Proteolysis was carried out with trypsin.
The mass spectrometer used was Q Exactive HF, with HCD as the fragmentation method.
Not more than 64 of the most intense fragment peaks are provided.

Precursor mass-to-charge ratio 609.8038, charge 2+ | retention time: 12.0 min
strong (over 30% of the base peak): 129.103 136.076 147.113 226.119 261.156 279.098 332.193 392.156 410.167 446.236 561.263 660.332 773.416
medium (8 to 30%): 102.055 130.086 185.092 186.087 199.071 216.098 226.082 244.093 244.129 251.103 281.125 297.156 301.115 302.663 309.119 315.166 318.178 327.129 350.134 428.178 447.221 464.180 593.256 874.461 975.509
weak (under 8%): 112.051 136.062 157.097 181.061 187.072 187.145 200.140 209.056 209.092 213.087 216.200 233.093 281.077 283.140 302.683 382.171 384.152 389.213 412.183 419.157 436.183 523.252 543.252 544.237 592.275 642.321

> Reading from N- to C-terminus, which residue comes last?
That is lysine (K).

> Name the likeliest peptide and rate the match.
ENTTIVN(deam)GAGNK
ID confidence: 0.95

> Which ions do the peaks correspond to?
[(147.113, "y1"), (261.156, "y2"), (318.178, "y3"), (389.213, "y4"), (446.236, "y5"), (561.263, "y6"), (660.332, "y7"), (773.416, "y8"), (874.461, "y9"), (975.509, "y10"), (244.093, "b2"), (129.103, "y1-H2O"), (130.086, "y1-NH3"), (244.129, "y2-NH3"), (544.237, "y6-NH3"), (226.082, "b2-H2O"), (327.129, "b3-H2O"), (428.178, "b4-H2O"), (102.055, "a1"), (216.098, "a2"), (186.087, "internal-GAG"), (301.115, "internal-N(deam)GAG")]

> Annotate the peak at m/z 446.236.
m/z 446.236: y5, the last 5 residues (GAGNK), charge 1+.

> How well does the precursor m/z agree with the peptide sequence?
Calculation gives m/z 609.8017, hence an error of +3.5 ppm.

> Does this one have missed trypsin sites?
There are none.